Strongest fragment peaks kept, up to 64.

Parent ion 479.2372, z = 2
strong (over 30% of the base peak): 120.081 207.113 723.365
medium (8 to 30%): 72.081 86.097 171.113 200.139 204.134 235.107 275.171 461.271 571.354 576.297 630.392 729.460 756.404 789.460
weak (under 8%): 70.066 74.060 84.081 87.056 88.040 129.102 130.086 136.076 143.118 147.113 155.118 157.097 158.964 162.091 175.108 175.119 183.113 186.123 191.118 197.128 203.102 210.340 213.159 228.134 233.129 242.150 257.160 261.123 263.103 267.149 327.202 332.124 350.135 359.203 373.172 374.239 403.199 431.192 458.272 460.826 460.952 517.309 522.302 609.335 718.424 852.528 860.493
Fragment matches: 147.113 = y1 +K, 204.134 = y2 +G, 275.171 = y3 +A, 374.239 = y4 +V, 461.271 = y5 +S, 576.297 = y6 +D, 723.365 = y7 +F, 235.107 = b2 +SF, 129.102 = y1-H2O, 130.086 = y1-NH3, 186.123 = y2-H2O, 257.160 = y3-H2O, 207.113 = a2, 143.118 = int(VA-CO), 171.113 = int(VA), 228.134 = int(VAG), 263.103 = int(FD), 332.124 = int(FDS-H2O), 350.135 = int(FDS), 373.172 = int(DSVA), 72.081 = Imm-V, 84.081 = Imm-K-NH3, 88.040 = Imm-D, 120.081 = Imm-F
Call: SFFDSVAGK
Est. probability: 99%
Mods: none | Molecular formula: C44H64N10O14 | Calculated monoisotopic mass: 956.4603 Da | Precursor mass error: -0.5 ppm | Cleavages seen: 7 of 8 | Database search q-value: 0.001 | Protein match: Uncharacterized protein (NVIE_013950, A0A060HK17) | Protein's organism: Nitrososphaera viennensis | Precursor neutral mass: 956.460 Da | Order taken from the database: S1-F2

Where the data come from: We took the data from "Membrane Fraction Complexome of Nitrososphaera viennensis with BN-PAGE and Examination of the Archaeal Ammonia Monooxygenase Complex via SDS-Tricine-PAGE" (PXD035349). Sampled organism(s): Nitrososphaera viennensis EN76. Peptides were generated by digestion with trypsin. Instrument for these spectra: Q Exactive HF. Peaks come from MaxQuant's processed lists, in which most multiply charged fragments are given as 1+.